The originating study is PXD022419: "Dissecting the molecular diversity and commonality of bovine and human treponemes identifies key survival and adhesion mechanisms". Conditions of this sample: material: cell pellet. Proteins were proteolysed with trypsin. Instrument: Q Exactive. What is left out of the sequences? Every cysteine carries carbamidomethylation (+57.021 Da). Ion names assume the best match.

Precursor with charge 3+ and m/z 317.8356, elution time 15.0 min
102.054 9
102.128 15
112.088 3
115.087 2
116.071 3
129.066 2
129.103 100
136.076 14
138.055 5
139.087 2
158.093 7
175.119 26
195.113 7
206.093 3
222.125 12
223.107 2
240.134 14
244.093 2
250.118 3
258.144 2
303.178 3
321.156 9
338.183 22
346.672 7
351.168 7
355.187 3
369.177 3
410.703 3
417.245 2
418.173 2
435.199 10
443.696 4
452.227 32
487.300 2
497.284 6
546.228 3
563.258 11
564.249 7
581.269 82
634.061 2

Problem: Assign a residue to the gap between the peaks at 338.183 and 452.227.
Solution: A residue mass of 114.043, that of asparagine (N), matches the observed gap of 114.044.

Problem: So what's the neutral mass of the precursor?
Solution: 950.485 Da, where the mass equals 3 times (m/z − 1.00728).

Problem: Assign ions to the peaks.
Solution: 175.119: y1 | 338.183: y2 | 452.227: y3 | 581.269: y4 | 355.187: y5^2 | 158.093: y1-NH3 | 321.156: y2-NH3 | 435.199: y3-NH3 | 563.258: y4-H2O | 346.672: y5-NH3^2 | 410.703: y6-H2O^2 | 240.134: internal EK-H2O | 244.093: internal EN | 258.144: internal EK | 102.054: immonium E | 112.088: immonium R-NH3 | 136.076: immonium Y

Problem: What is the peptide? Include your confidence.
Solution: LEKENYR (high)